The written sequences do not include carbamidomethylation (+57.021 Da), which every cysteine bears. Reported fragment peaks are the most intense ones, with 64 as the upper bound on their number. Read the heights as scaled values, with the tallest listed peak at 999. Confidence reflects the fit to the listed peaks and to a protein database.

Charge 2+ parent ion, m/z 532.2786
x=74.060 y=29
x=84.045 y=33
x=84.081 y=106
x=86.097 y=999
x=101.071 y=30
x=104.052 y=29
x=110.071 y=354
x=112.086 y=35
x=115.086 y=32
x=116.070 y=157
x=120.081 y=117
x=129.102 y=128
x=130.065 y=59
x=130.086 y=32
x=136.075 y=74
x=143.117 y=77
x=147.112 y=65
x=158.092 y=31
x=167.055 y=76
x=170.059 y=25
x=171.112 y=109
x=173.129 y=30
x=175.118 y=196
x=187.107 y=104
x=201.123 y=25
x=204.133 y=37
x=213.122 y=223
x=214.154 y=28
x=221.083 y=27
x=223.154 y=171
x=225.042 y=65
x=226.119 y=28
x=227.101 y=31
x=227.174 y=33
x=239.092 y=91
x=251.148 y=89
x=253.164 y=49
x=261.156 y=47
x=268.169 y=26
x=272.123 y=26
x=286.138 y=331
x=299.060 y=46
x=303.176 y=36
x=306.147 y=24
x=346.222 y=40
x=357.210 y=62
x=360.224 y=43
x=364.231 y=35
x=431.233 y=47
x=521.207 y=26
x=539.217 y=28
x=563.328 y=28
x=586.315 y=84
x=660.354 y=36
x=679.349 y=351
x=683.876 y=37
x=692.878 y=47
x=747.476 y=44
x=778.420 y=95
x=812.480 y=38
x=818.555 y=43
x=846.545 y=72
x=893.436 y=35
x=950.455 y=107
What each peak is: 175.118 y1 +R, 303.176 y2 +Q, 431.233 y3 +Q, 679.349 y5 +FT, 778.420 y6 +V, 893.436 y7 +D, 950.455 y8 +G, 171.112 b2 +LG, 286.138 b3 +D, 158.092 y1-NH3, 143.117 a2, 272.123 internal-GDV, 74.060 Imm-T, 84.045 Imm-Q-NH3, 86.097 Imm-L/I, 101.071 Imm-Q, 112.086 Imm-R-NH3, 120.081 Imm-F
Proposed sequence: LGDVFTQQR
How sure: 0.99
Chemical formula: C46H74N14O15
Matched intensity: 47%
Bond coverage: 7 of 8
Precursor neutral mass: 1062.543 Da
Likely co-fragmented peptide: HILLPEVGGK, charge 2, m/z 531.82; its peaks: 147.112 y1, 204.133 y2, 251.148 b2, 261.156 y3, 360.224 y4, 364.231 b3, 586.315 y6, 812.480 y8

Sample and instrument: Derived from Nitrospira moscoviensis. Conditions of this sample: run type: fraction series; strain: M-1; genome: NZ_CP011801.1; material: cells; medium: NOB mineral salts medium with nitrite; setting: membrane bioreactor, steady state; extract: soluble protein fraction, high pH reversed-phase fractionated; fraction: high pH fraction 4. Proteolytic enzyme: trypsin. The experiment used Q Exactive as its mass spectrometer.